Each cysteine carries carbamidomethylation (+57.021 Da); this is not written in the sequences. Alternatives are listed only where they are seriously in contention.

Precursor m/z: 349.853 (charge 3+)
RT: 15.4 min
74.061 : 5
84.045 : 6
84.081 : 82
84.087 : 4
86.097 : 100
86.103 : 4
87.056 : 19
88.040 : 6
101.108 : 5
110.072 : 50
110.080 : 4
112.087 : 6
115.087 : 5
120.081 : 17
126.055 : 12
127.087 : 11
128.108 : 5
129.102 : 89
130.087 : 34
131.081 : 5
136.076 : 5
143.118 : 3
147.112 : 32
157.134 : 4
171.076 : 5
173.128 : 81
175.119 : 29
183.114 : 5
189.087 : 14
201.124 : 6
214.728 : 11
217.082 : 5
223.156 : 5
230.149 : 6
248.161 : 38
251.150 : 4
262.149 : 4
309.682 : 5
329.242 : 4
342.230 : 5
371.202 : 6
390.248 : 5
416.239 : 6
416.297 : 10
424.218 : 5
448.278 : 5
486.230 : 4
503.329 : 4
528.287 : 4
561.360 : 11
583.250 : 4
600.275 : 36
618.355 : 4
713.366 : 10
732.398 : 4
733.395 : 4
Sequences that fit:
* SLNDRVDTK | near certain
Modified residues: none | Elemental formula: C42H74N14O17 | Monoisotopic mass: 1046.5356 Da | Bond coverage: 5 of 8 | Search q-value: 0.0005 | Measured neutral mass: 1046.537 Da | Residues the ladder does not order: S1-L2, R5-D7
Identified fragments: 147.112 -> y1, 74.061 -> y1++, 248.161 -> y2, 618.355 -> y5, 309.682 -> y5++, 733.395 -> y6, 424.218 -> y7++, 201.124 -> b2, 129.102 -> y1-H2O, 130.087 -> y1-NH3, 230.149 -> y2-H2O, 183.114 -> b2-H2O, 173.128 -> a2, 371.202 -> int DRV, 486.230 -> int DRVD, 84.081 -> imm K-NH3, 86.097 -> imm L/I, 87.056 -> imm N, 88.040 -> imm D, 101.108 -> imm K, 112.087 -> imm R-NH3

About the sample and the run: Sample origin: Dreissena polymorpha. Peptides were generated by digestion with trypsin. Run on Q Exactive.